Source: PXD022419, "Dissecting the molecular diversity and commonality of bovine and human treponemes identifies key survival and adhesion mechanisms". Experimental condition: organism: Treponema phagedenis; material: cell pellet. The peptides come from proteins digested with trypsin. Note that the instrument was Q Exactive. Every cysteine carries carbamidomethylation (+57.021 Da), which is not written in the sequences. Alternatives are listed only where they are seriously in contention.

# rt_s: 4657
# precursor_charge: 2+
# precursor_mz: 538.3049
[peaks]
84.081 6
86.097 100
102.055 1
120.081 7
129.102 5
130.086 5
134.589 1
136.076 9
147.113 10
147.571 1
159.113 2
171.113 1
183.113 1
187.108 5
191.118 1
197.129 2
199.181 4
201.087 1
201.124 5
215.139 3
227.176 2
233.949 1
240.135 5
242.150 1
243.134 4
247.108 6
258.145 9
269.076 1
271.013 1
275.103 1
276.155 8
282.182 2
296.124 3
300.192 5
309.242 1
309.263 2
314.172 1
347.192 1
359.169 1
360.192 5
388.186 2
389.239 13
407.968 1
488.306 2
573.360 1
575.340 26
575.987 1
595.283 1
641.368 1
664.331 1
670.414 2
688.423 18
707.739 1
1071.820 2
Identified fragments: {"147.113": "y1", "276.155": "y2", "389.239": "y3", "488.306": "y4", "575.340": "y5", "688.423": "y6", "275.103": "b2", "388.186": "b3", "129.102": "y1-H2O", "130.086": "y1-NH3", "258.145": "y2-H2O", "670.414": "y6-H2O", "247.108": "a2", "360.192": "a3", "159.113": "internal SV-CO", "183.113": "internal LS-H2O", "187.108": "internal SV", "199.181": "internal IL-CO", "201.124": "internal LS", "215.139": "internal LE-CO", "227.176": "internal IL", "243.134": "internal LE", "282.182": "internal LSV-H2O", "300.192": "internal LSV", "84.081": "imm(K-NH3)", "86.097": "imm(L/I)", "102.055": "imm(E)", "136.076": "imm(Y)"}
Call: (pyro)-QYILSVLEK
P(correct): 99%
Could also be: n/a
Chemical formula: C51H82N10O15; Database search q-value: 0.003; Source protein: GAF domain-containing protein (FUT82_07225, A0A0B7GTQ0); Neutral mass: 1074.595 Da; Residues whose order the peaks leave open: Q1-Y2